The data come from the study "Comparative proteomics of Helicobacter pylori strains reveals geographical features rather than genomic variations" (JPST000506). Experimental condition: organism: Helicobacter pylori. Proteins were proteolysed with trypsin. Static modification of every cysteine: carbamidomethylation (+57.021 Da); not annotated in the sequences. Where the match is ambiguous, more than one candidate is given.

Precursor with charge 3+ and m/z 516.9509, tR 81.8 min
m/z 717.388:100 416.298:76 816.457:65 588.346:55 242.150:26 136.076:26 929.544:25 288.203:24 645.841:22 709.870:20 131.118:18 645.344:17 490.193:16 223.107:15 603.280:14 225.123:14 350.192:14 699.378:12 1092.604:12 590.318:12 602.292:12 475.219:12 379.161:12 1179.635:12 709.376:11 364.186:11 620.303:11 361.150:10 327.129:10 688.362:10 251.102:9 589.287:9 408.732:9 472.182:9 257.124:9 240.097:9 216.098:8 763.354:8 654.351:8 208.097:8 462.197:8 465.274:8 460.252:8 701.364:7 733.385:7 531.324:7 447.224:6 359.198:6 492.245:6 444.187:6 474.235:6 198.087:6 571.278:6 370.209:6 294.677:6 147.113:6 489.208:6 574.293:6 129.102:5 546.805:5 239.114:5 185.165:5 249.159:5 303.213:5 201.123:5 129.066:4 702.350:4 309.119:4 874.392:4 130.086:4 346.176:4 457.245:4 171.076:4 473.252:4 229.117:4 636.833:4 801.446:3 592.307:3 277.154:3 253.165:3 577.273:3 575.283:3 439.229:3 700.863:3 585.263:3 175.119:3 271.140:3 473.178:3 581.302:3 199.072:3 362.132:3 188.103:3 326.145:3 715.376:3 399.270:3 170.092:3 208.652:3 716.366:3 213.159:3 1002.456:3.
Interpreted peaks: 147.113 is y1, 303.213 is y2, 416.298 is y3, 208.652 is y3++, 531.324 is y4, 588.346 is y5, 294.677 is y5++, 717.388 is y6, 359.198 is y6++, 816.457 is y7, 408.732 is y7++, 929.544 is y8, 465.274 is y8++, 1092.604 is y9, 546.805 is y9++, 1179.635 is y10, 590.318 is y10++, 654.351 is y11++, 242.150 is b2, 370.209 is b3, 457.245 is b4, 620.303 is b5, 733.385 is b6, 129.102 is y1-H2O, 130.086 is y1-NH3, 399.270 is y3-NH3, 699.378 is y6-H2O, 350.192 is y6-H2O++, 645.344 is y11-H2O++, 645.841 is y11-NH3++, 709.376 is y12-H2O++, 709.870 is y12-NH3++, 225.123 is b2-NH3, 439.229 is b4-H2O, 602.292 is b5-H2O, 603.280 is b5-NH3, 715.376 is b6-H2O, 716.366 is b6-NH3, 592.307 is a5, 185.165 is int(LV-CO), 188.103 is int(QS-CO), 198.087 is int(QS-H2O), 201.123 is int(VE-CO), 213.159 is int(LV), 216.098 is int(QS), 223.107 is int(SY-CO), 229.117 is int(VE), 249.159 is int(YL-CO), 251.102 is int(SY), 257.124 is int(QQ), 277.154 is int(YL), 346.176 is int(SYL-H2O), 361.150 is int(QSY-H2O), 364.186 is int(SYL), 379.161 is int(QSY), 492.245 is int(QSYL), 136.076 is Imm-Y
Proposed sequence: IQQSYLVEGDLRK (confidence 99%)
Elemental formula: C68H113N19O22; Precursor error: +0.1 ppm; Intensity explained: 74%; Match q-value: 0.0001; Protein: Small ribosomal subunit protein uS13 (rpsM, P56020); Location: 60-72